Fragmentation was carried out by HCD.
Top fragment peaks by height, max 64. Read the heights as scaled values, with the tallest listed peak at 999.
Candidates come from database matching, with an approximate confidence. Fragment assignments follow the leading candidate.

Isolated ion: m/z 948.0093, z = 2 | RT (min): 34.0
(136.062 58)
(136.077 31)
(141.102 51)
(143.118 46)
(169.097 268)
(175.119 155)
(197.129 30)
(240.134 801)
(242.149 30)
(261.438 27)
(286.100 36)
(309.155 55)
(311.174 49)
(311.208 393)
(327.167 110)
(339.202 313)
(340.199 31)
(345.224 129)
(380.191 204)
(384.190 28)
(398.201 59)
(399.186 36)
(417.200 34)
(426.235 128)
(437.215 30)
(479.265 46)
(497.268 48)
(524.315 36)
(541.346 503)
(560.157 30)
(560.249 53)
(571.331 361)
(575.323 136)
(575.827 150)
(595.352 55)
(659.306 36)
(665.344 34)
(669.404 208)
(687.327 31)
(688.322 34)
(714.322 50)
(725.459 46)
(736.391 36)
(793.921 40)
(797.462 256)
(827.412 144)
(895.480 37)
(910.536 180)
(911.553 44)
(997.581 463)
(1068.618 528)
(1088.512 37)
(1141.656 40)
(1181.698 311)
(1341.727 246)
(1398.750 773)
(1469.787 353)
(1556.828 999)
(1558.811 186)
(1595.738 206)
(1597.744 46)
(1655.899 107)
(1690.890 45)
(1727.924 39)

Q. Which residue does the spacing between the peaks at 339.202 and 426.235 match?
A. A difference of 87.033 is observed; it matches serine (S), residue mass 87.032.

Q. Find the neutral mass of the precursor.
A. 1894.004 Da = 2 × (m/z − 1.00728).

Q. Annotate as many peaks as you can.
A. 175.119 (y1 +R), 345.224 (y3 +GI), 541.346 (y5 +PV), 669.404 (y6 +Q), 797.462 (y7 +Q), 910.536 (y8 +L), 997.581 (y9 +S), 1068.618 (y10 +A), 1181.698 (y11 +L), 1341.727 (y12 +C[+57.0215]), 1398.750 (y13 +G), 1469.787 (y14 +A), 1556.828 (y15 +S), 1655.899 (y16 +V), 169.097 (b2 +PA), 240.134 (b3 +A), 339.202 (b4 +V), 426.235 (b5 +S), 497.268 (b6 +A), 714.322 (b8 +GC[+57.0215]), 827.412 (b9 +L), 524.315 (y5-NH3), 479.265 (b6-H2O), 141.102 (a2), 311.208 (a4), 197.129 (internal-PV), 242.149 (internal-LQ)

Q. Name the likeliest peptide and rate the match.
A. PAAVSAGC[+57.0215]LASLQQPVGIR
Est. probability: 0.99

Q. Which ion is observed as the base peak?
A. m/z 1556.828 represents y15, namely the last 15 residues (SAGCLASLQQPVGIR), charge 1+.